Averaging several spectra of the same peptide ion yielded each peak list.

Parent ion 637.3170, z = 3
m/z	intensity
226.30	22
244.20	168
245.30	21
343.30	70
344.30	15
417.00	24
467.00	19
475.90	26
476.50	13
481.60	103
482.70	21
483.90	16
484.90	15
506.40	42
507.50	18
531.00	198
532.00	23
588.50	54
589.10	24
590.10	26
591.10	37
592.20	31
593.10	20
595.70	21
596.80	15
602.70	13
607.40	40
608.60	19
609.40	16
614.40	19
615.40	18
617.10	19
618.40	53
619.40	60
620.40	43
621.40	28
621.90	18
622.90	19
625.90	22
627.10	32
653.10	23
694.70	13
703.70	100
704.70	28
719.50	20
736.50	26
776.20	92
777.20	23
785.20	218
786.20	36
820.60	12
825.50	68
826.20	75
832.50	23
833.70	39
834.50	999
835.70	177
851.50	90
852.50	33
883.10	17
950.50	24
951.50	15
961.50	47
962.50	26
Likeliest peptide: WGDDEAQFIIM(ox)LTLNK (very likely)
PTMs: oxidation on M11; Molecular formula: C86H132N20O27S; Calculated monoisotopic mass: 1908.9292 Da; Intensity explained: 19%; Bonds covered: 3 of 15; Source protein: Multiphosphoryl transfer protein 2 (ptsA, P32670); Position in protein: 772-787; Taxon: Escherichia coli
Ions assigned:
226.30	22	?
244.20	168	b_2
245.30	21	?
343.30	70	?
344.30	15	?
417.00	24	?
467.00	19	?
475.90	26	?
476.50	13	?
481.60	103	y_8++
482.70	21	?
483.90	16	?
484.90	15	?
506.40	42	?
507.50	18	?
531.00	198	?
532.00	23	?
588.50	54	?
589.10	24	?
590.10	26	?
591.10	37	?
592.20	31	?
593.10	20	?
595.70	21	?
596.80	15	?
602.70	13	?
607.40	40	?
608.60	19	?
609.40	16	?
614.40	19	?
615.40	18	?
617.10	19	?
618.40	53	?
619.40	60	?
620.40	43	?
621.40	28	?
621.90	18	?
622.90	19	?
625.90	22	?
627.10	32	?
653.10	23	?
694.70	13	?
703.70	100	?
704.70	28	?
719.50	20	?
736.50	26	?
776.20	92	y_13++
777.20	23	?
785.20	218	b_7-NH3
786.20	36	b_7-NH3 iso1
820.60	12	?
825.50	68	?
826.20	75	?
832.50	23	?
833.70	39	?
834.50	999	?
835.70	177	?
851.50	90	?
852.50	33	?
883.10	17	?
950.50	24	?
951.50	15	?
961.50	47	y_8
962.50	26	y_8 iso1

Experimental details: Species: Escherichia coli. The experiment used CID for fragmentation. Fragments were measured at unit resolution, so match them within 0.5 m/z.